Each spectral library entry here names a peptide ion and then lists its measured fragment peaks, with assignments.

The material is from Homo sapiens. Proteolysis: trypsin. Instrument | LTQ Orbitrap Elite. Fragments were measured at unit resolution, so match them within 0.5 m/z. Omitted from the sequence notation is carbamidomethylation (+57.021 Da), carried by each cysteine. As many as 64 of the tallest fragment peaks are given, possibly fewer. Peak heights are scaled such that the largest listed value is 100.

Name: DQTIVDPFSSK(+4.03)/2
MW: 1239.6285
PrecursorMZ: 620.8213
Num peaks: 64
227.0 3 b2-NH3
244.0 10 b2
292.1 2
294.2 2
310.3 3
327.1 12 b3-H2O
328.1 3
345.2 8 b3
353.2 2
412.2 3
419.2 2
423.2 2
440.2 33 b4-H2O
441.2 3
458.2 10 b4
490.2 5
500.3 4
506.3 5
507.2 4
528.5 18
539.4 8 b5-H2O
557.3 12 b5
569.3 11 y5
598.4 6
602.6 24
603.4 26
604.4 14
611.2 26
611.8 100 prec-H2O(2+)
672.3 5 b6
678.0 3
683.5 4
684.4 24 y6
707.0 3
722.5 17
723.5 5
745.2 5
769.3 3 b7
781.4 4
782.6 12
783.5 75 y7
784.8 4
803.3 3
821.5 4
822.5 2
843.0 2
856.7 2
894.6 2
895.6 2
896.6 19 y8
908.7 5
916.5 2 b8
946.7 2
947.5 1
978.5 2
979.5 5 y9-H2O
994.6 2
996.7 4
997.7 28 y9
1010.7 2
1041.7 1
1055.7 3
1056.9 1
1059.6 2
Reliability: 99%

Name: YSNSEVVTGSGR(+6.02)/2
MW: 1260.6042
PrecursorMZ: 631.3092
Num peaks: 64
218.1 2
223.2 1 a2
242.1 1
250.9 4
271.0 1
280.0 2
284.3 2
325.0 3 y3
329.1 2
347.1 3 b3-H2O
353.2 2
365.1 4
371.1 3
381.1 3
382.2 22 y4
383.1 3 y4 M+1
413.2 3
430.2 3
450.5 3
483.2 40 y5
484.2 6 y5 M+1
485.2 5
499.1 3
518.3 4
563.2 8 b5-H2O
581.3 17 b5
582.3 50 y6
598.0 19
610.3 9
612.3 14
613.5 60
618.9 12
622.3 100 prec-H2O(2+)
662.3 10 b6-H2O
680.3 12 b6
681.4 42 y7
682.3 8 y7 M+1
732.8 6
733.6 4
761.2 4
762.3 10 b7-NH3
763.4 4 b7-NH3 M+1
779.4 6 b7
790.9 5
810.4 11 y8
838.7 4
847.3 6
848.2 10
862.3 4
863.4 4 b8-NH3
880.6 8 b8 or y9-NH3
897.4 9 y9
898.6 3 y9 M+1
919.4 3 b9-H2O
937.4 2 b9
955.5 1
994.7 2
1011.6 13 y10
1012.6 4 y10 M+1
1016.8 2
1018.6 2
1024.4 2 b10
1033.6 1
1098.6 2 y11
Reliability: 99%

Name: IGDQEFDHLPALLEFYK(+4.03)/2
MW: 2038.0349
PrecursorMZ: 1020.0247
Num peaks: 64
461.2 11 y3
509.2 8
525.2 6 b5-H2O
590.2 16 y4
640.2 7
669.3 9
703.4 13 y5
704.3 7 y5 M+1
733.7 9
753.3 6
790.2 11
805.5 9
807.3 8
816.4 9 y6
817.4 7
863.9 8
868.3 10
869.2 56
870.2 11
877.9 36 y14(2+)
913.2 15
935.8 22
942.4 26 b8
945.0 17 b16(2+)
952.8 24
964.3 25
971.4 30
984.6 100 y8
985.6 70 y8 M+1
1002.6 34
1011.4 19
1055.5 68 b9
1056.5 47 b9 M+1
1057.5 13
1097.7 26 y9
1098.7 14 y9 M+1
1099.6 7
1165.6 6
1223.6 11 b11
1224.6 10 b11 M+1
1232.7 11
1233.7 9
1234.7 34 y10
1235.8 23 y10 M+1
1236.7 8
1252.7 8
1336.6 19 b12
1337.7 13 b12 M+1
1338.7 6
1349.7 16 y11
1350.8 16 y11 M+1
1351.8 8
1449.7 15 b13
1450.8 19
1496.8 9 y12
1497.9 13
1498.7 8
1578.8 14 b14
1579.8 25
1581.1 11
1658.8 9
1725.7 8 b15
1726.8 14
1727.8 7
Reliability: 99%